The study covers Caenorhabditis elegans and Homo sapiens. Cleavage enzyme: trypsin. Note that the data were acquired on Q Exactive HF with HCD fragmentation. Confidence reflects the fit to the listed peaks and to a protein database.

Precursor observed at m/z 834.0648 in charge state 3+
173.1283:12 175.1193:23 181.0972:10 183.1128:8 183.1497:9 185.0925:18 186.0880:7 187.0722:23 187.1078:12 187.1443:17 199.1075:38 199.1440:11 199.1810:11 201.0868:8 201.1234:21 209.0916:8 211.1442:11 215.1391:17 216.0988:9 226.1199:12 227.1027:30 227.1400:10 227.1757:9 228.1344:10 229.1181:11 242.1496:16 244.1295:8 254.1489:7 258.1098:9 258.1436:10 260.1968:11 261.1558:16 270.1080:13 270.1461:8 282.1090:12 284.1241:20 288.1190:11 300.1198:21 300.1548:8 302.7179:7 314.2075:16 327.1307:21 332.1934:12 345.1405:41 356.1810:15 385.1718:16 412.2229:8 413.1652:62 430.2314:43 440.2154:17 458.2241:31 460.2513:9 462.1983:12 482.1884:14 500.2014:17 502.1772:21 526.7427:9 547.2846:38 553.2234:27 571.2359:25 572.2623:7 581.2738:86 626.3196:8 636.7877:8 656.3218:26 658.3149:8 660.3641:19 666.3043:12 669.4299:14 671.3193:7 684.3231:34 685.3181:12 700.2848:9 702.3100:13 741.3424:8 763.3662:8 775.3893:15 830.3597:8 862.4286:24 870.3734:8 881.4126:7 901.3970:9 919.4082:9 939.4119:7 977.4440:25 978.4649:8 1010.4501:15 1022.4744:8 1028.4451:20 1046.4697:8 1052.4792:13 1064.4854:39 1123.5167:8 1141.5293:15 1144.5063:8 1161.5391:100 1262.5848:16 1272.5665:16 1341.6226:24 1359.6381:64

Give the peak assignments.
y2	261.1558
y3	332.1934
y4	460.2513
y5	547.2846
y6	660.3641
y7	775.3893
y8	862.4286
y9	977.4440
y10	1064.4854
y11	1161.5391
y11(2+)	581.2738
y12	1262.5848
y13	1359.6381
b3	288.1190
b4	345.1405
b5	458.2241
b7	684.3231
b8	741.3424
b11	1028.4451
b12	1141.5293
y2-NH3	244.1295
y10-H2O	1046.4697
y11-NH3	1144.5063
y11-H2O(2+)	572.2623
y13-H2O	1341.6226
y13-H2O(2+)	671.3193
b3-H2O	270.1080
b4-H2O	327.1307
b5-H2O	440.2154
b7-H2O	666.3043
b10-H2O	939.4119
b11-H2O	1010.4501
b12-H2O	1123.5167
a5	430.2314
a7	656.3218
int(IS-CO)	173.1283
int(PT-H2O)	181.0972
int(IS-H2O)	183.1128
int(LP-CO)	183.1497
int(PS)	185.0925
int(AN)	186.0880
int(EG)	187.0722
int(PT)	199.1075
int(AE)	201.0868
int(IS)	201.1234
int(PE-H2O)	209.0916
int(LP)	211.1442
int(SQ)	216.0988
int(PE)	227.1027
int(DI)	229.1181
int(AEG)	258.1098
int(PSD-H2O)	282.1090
int(PEG)	284.1241
int(PSD)	300.1198
int(EGL)	300.1548
int(PEGE)	413.1652
int(PEGES)	500.2014
int(PSDSD)	502.1772
int(PEGESA)	571.2359

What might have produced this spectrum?
1) SAEGLPEGESALPTPSDSDISQANK | confident

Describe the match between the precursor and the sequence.
Calculated m/z: 834.0610; error: +4.5 ppm.

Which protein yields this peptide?
SGTA homodimerisation domain-containing protein (sgt-1, Q21746, Caenorhabditis elegans), residues 83 to 107.

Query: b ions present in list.
b3, b4, b5, b7, b8, b11 and b12.

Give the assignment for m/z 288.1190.
m/z 288.1190 is b3: the first 3 residues (SAE), charge 1+.